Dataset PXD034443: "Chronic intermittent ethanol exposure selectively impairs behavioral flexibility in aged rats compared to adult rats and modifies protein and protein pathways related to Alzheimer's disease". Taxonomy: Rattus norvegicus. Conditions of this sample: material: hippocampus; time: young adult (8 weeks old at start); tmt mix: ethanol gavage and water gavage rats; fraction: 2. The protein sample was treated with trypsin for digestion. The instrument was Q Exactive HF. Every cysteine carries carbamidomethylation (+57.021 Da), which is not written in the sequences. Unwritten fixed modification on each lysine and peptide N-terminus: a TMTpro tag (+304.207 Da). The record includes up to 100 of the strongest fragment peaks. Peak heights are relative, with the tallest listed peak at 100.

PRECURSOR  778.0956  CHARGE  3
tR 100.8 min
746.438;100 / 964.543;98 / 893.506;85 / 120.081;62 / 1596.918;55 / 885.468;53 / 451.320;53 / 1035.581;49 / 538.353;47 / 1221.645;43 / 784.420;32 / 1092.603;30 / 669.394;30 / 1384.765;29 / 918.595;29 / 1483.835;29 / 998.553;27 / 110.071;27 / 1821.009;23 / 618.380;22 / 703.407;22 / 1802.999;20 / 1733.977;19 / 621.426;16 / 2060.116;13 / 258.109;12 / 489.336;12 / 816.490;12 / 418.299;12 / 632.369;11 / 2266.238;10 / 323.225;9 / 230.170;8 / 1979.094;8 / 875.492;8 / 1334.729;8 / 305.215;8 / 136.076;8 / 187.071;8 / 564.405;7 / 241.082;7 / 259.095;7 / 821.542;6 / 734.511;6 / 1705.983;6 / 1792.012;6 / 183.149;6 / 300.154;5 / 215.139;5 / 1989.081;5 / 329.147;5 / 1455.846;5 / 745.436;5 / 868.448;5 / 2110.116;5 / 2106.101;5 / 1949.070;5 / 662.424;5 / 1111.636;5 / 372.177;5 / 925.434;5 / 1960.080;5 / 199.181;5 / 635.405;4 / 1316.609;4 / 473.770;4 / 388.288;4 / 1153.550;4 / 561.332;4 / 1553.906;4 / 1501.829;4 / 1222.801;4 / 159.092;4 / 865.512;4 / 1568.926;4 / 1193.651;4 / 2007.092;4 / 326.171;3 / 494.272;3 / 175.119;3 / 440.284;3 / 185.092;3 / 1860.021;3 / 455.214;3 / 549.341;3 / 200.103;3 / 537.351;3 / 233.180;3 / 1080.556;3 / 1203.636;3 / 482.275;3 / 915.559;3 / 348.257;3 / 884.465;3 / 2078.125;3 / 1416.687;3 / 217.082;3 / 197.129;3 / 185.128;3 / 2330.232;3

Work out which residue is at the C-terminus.
Lysine (K)

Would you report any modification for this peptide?
No.

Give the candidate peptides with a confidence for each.
LAEQFAAGEIITDMSK
Confidence: near certain
Other contenders: nothing close

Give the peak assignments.
120.081 -> immonium F, 187.071 -> int(GE), 197.129 -> int(IT-H2O), 200.103 -> int(AAG), 215.139 -> int(IT), 217.082 -> int(TD), 258.109 -> int(EQ), 300.154 -> int(GEI), 305.215 -> tag ion, 329.147 -> int(AEQ), 418.299 -> b1, 451.320 -> y1, 489.336 -> b2, 538.353 -> y2, 618.380 -> b3, 669.394 -> y3, 746.438 -> b4, 784.420 -> y4, 865.512 -> a5, 868.448 -> y5-NH3, 875.492 -> b5-H2O, 885.468 -> y5, 893.506 -> b5, 964.543 -> b6, 998.553 -> y6, 1035.581 -> b7, 1092.603 -> b8, 1111.636 -> y7, 1193.651 -> a9, 1203.636 -> b9-H2O, 1221.645 -> b9, 1334.729 -> b10